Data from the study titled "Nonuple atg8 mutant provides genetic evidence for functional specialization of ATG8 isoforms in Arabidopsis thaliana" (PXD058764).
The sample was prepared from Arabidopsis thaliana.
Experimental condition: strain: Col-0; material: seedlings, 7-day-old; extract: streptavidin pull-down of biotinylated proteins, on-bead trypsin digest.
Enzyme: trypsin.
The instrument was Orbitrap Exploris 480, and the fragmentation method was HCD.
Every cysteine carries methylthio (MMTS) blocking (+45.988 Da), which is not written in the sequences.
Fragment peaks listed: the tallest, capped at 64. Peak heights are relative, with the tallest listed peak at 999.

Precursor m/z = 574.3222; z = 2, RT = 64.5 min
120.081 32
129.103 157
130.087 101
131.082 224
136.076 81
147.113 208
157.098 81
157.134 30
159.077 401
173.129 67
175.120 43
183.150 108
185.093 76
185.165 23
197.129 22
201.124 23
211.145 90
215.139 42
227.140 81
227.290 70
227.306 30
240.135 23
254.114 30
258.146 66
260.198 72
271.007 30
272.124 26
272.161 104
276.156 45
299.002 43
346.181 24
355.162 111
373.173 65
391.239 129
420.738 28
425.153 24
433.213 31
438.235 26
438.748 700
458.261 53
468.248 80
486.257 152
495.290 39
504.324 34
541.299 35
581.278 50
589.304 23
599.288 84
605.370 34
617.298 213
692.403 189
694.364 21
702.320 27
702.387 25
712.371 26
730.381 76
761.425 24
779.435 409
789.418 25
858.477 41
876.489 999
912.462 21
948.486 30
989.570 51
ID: SALPSSTIMIK (0.99)
Elemental formula: C50H90N12O16S; Precursor mass error: -1.7 ppm; Explained intensity: 77%; Cleavages seen: 9 of 10; Protein match: ATP-dependent Clp protease proteolytic subunit-related protein 4, chloroplastic (CLPR4, Q8LB10); Residues the ladder does not order: S1-A2
Annotated peaks: 147.113 -> y1, 260.198 -> y2, 391.239 -> y3, 504.324 -> y4, 605.370 -> y5, 692.403 -> y6, 779.435 -> y7, 876.489 -> y8, 438.748 -> y8^2, 989.570 -> y9, 495.290 -> y9^2, 159.077 -> b2, 272.161 -> b3, 129.103 -> y1-18, 130.087 -> y1-17, 761.425 -> y7-18, 858.477 -> y8-18, 438.235 -> b5-18, 131.082 -> a2, 157.098 -> int PS-28, 183.150 -> int LP-28, 185.093 -> int PS, 197.129 -> int TI-18, 211.145 -> int LP, 215.139 -> int TI, 254.114 -> int PSS-18, 272.124 -> int PSS, 346.181 -> int TIM, 373.173 -> int PSST, 433.213 -> int STIM, 486.257 -> int PSSTI, 617.298 -> int PSSTIM